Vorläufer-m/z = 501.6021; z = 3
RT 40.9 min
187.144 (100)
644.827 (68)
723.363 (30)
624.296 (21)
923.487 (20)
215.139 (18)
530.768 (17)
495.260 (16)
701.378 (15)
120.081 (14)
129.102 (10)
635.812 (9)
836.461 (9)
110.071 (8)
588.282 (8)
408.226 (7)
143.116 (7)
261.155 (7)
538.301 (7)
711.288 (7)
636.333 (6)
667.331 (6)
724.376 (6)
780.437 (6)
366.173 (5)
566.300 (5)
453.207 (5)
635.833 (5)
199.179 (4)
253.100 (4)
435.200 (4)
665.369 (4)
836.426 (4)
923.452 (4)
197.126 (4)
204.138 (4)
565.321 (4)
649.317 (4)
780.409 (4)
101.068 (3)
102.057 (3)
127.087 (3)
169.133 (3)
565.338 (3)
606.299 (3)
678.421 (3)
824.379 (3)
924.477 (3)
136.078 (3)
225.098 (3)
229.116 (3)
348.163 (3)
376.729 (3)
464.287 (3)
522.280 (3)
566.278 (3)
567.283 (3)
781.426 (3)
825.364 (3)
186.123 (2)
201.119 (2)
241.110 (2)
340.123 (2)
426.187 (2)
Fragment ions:
m/z 187.14: a2
m/z 644.83: y12²⁺
m/z 723.36: y7
m/z 624.30: y6
m/z 923.49: y9
m/z 215.14: b2
m/z 530.77: y10²⁺
m/z 495.26: y5
m/z 701.38: y13²⁺
m/z 120.08: F immonium
m/z 129.10: y1-H2O
m/z 836.46: y8
m/z 110.07: H immonium
m/z 588.28: y11²⁺
m/z 408.23: y4
m/z 261.16: y3
m/z 636.33: y12-H2O²⁺+i
m/z 667.33: b6
m/z 780.44: b7
m/z 453.21: IDHS internal
m/z 635.83: y12-H2O²⁺
m/z 197.13: b2-H2O
m/z 204.14: y2
m/z 606.30: y6-H2O
m/z 225.10: HS internal
m/z 229.12: ID internal
m/z 186.12: y2-H2O
m/z 340.12: DHS internal
What it could be:
* TLIDHSIVESFGGK	0.99
PTMs: none; Elemental formula: C67H107N17O22; Calculated monoisotopic mass: 1501.7777 Da; Mass error: +4.5 ppm; Backbone bonds with an ion: 12 of 13; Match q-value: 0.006; Precursor neutral mass: 1501.784 Da; Order not shown by the fragments: G13-K14

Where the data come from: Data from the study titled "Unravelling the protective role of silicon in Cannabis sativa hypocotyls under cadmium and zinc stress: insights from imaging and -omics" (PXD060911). This one is from Cannabis sativa. Conditions of this sample: material: hypocotyl; treatment: cadmium + silicon. The protease used was trypsin. Measured on TripleTOF 6600 (CID).